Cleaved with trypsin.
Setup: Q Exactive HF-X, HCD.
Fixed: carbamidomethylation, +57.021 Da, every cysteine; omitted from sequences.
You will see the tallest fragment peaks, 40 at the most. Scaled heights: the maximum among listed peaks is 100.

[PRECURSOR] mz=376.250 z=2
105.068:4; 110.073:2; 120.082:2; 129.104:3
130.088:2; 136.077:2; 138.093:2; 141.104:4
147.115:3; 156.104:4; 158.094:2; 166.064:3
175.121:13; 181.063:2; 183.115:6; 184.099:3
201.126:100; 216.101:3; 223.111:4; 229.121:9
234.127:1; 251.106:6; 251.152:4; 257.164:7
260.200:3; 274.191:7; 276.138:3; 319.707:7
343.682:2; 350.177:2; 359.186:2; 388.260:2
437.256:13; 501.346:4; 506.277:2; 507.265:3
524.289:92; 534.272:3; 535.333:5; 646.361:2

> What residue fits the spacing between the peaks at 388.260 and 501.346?
A residue mass of 113.084, that of leucine or isoleucine (L/I), matches the observed gap of 113.086.

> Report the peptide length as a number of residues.
7 residues in total.

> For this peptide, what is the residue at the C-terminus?
K, lysine.

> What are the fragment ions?
147.115: y1 +K | 388.260: y4 +LGA | 501.346: y5 +L | 319.707: y6++ +H | 251.152: b2 +IH | 129.104: y1-H2O | 130.088: y1-NH3 | 201.126: y2-NH3 | 257.164: y3-H2O | 110.073: H immonium

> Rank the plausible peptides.
IHLLGAK, high, 98%

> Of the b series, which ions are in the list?
b2.

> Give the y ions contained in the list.
y1, y4, y5 and y6.